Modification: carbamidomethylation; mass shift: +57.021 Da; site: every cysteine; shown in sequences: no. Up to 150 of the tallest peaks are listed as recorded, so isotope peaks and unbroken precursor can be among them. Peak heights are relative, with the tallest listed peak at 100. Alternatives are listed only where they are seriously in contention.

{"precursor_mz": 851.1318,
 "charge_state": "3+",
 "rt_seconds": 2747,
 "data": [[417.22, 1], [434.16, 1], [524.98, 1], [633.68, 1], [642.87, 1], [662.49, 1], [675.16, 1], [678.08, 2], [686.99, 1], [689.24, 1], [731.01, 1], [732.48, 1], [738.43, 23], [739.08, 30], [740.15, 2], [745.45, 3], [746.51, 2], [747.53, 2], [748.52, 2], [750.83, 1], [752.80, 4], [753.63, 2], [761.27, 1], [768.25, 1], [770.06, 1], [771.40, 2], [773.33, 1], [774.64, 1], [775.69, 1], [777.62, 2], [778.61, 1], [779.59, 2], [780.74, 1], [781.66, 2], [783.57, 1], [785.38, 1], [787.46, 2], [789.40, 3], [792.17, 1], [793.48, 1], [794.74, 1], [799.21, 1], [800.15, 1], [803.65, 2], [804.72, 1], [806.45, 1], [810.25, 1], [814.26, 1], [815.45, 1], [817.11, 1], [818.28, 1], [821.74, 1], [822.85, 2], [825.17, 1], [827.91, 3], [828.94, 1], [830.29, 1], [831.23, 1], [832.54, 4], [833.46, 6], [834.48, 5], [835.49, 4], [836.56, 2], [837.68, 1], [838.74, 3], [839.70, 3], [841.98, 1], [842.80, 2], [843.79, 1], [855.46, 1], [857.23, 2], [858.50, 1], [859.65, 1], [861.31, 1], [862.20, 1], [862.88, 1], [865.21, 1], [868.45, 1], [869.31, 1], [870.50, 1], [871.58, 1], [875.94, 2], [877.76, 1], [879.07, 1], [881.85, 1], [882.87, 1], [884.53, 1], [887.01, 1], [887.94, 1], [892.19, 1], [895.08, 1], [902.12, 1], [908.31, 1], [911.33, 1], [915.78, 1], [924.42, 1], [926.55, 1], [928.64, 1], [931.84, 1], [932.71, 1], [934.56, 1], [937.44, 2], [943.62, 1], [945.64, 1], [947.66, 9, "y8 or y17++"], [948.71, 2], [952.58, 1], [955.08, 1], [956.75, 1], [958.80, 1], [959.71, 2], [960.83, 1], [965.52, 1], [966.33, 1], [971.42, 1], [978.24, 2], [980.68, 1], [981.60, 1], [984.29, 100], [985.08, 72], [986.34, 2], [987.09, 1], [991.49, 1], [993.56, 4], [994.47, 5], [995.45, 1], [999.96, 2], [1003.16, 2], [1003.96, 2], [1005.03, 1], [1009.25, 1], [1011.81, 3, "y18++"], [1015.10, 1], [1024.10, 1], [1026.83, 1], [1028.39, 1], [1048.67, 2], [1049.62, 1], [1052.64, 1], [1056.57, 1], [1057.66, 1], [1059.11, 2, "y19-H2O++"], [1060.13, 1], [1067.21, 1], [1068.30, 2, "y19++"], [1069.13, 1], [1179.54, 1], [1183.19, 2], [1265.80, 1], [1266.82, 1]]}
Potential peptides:
1. SVTELKGDIITNTMTLGDIVFKR, 99%
PTMs: none; Chemical formula: C112H191N29O36S; Calculated monoisotopic mass: 2550.3727 Da; Precursor mass error: +0.3 ppm; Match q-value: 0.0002; Taxon: Equus caballus; Precursor neutral mass: 2550.374 Da

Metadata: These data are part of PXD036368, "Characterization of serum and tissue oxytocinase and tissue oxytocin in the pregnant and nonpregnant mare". Biological source: Equus caballus. Digested with trypsin. Instrument for these spectra: Orbitrap Fusion. Low-resolution MS/MS; allow 0.5 m/z on fragment masses.